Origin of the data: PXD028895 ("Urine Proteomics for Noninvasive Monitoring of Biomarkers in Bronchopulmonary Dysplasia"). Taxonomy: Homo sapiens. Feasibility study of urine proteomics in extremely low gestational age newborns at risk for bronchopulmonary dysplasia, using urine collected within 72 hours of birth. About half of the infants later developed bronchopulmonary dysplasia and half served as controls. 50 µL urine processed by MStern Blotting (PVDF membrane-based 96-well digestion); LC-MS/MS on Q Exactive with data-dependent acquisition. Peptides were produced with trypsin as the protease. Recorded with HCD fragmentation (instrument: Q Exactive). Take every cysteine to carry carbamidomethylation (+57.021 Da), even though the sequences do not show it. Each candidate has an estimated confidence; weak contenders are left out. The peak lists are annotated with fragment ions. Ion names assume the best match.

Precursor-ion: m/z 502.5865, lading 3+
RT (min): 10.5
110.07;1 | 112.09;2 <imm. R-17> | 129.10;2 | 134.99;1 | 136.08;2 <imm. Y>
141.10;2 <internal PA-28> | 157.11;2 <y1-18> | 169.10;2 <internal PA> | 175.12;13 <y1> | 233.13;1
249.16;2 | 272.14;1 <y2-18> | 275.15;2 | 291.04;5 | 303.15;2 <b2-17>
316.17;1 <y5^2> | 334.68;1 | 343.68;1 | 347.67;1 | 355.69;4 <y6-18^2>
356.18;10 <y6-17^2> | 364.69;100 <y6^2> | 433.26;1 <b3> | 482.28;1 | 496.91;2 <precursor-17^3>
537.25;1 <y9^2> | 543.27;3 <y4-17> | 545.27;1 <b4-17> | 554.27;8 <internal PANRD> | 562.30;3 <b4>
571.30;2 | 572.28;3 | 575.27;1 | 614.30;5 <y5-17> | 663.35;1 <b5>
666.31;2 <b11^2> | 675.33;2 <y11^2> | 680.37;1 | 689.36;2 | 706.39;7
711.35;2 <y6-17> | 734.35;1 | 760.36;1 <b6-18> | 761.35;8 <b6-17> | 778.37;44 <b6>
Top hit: RYIETDPANRDR
How sure: 99%
PTMs: none
Calculated monoisotopic mass: 1504.7383 Da
Mass error: -0.4 ppm
Share of listed intensity explained: 86%
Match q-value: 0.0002
Measured neutral mass: 1504.738 Da